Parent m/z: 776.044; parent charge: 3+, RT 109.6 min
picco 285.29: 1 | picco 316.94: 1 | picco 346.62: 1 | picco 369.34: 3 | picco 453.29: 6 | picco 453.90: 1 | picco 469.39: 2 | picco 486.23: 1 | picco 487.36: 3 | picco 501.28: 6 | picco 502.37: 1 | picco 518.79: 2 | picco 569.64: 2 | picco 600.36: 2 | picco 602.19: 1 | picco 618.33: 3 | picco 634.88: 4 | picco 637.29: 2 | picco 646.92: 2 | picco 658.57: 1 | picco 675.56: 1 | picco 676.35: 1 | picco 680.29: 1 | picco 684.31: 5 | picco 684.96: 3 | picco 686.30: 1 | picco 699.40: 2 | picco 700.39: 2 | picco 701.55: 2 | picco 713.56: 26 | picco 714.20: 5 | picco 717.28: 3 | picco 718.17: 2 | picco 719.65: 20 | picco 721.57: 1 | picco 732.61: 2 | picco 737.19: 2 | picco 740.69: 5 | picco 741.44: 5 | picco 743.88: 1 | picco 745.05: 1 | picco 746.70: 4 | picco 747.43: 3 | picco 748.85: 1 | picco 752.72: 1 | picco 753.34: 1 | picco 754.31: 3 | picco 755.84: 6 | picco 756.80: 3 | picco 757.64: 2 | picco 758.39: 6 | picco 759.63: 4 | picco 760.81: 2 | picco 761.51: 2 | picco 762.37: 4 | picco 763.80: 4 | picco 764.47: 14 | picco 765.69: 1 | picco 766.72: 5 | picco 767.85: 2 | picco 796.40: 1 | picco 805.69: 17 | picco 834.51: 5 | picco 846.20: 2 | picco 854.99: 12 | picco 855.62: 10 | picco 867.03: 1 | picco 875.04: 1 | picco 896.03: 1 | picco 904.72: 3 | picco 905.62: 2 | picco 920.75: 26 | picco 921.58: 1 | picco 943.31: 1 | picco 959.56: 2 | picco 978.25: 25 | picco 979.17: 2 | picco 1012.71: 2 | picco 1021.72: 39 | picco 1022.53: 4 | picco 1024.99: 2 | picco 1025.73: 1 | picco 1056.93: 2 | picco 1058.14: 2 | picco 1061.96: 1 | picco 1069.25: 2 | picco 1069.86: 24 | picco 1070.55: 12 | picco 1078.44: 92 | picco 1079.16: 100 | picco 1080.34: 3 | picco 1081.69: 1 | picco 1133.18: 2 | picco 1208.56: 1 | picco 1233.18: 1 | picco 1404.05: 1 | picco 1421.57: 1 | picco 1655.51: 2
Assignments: 501.28: y_4 | 369.34: y_6^2 +HV | 834.51: y_7 +P | 453.29: y_8^2 +A | 518.79: y_9^2 +M | 569.64: y_10^2 +T | 634.88: y_11^2 +M | 684.31: y_12^2 +V | 805.69: y_14^2 +EI | 920.75: y_16^2 +MV | 978.25: y_17^2 +D | 1021.72: y_18^2 +S | 1078.44: y_19^2 +N | 719.65: y_19^3 | 487.36: b_5 | 618.33: b_6 +M | 717.28: b_7 +V | 959.56: b_9 +EI | 713.56: y_19-H2O^3 | 854.99: y_15^2 or b_16-H2O^2 | 1069.86: y_19-H2O^2 or y_19-NH3^2 | 502.37: y_4 M+1
Best match: AVNSDMVEIVMTMAPHVPQEK
Match confidence: 99%
Mods: none
Monoisotopic mass: 2325.1167 Da
Matched intensity: 53%
Bond coverage: 14 of 20
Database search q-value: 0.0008
Protein's organism: Saccharomyces cerevisiae

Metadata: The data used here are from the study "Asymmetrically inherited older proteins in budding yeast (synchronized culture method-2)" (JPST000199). The specimen is from Saccharomyces cerevisiae. Conditions of this sample: run type: fraction series; material: mother cells; time: one synchronized cell cycle from virgin G1 cells; fraction: 5. Protease used: trypsin. Instrument used: LTQ Orbitrap. Fragment m/z values are accurate only to about 0.5.